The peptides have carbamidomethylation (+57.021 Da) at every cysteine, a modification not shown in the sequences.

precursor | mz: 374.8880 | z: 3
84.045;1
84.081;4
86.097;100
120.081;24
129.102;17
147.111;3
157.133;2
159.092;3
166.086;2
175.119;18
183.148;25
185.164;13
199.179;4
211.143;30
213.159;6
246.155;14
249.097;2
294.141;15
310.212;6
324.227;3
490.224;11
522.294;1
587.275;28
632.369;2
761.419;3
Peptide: IVPIIPDEAR
Est. probability: 0.99
Next best: none in contention
Modified residues: none; Explained intensity: 81%; Bond coverage: 6 of 9; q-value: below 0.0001; Source protein: Pyruvate dehydrogenase E1 component (aceE, Q88QZ5); Species: Pseudomonas putida; Observed mass: 1121.642 Da; Residues the ladder does not order: I1-V2, D7-E8
Explained peaks:
175.119	y1
246.155	y2
490.224	y4
587.275	y5
294.141	y5++
213.159	b2
310.212	b3
185.164	a2
183.148	internal PI-CO
211.143	internal PI
324.227	internal PII
84.045	immonium E-H2O
86.097	immonium L/I

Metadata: Sample organism: Pseudomonas putida KT2440. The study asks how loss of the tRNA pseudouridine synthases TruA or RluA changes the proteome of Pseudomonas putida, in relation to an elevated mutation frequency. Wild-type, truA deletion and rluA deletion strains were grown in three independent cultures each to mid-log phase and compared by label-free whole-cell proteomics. Recorded for this sample: strain: PaW85 (KT2440 isogenic); material: whole cells; genotype: rluA deletion; medium: M9 glucose + casamino acids; time: mid-log phase. The protein sample was treated with trypsin for digestion. Instrument used: LTQ Orbitrap XL.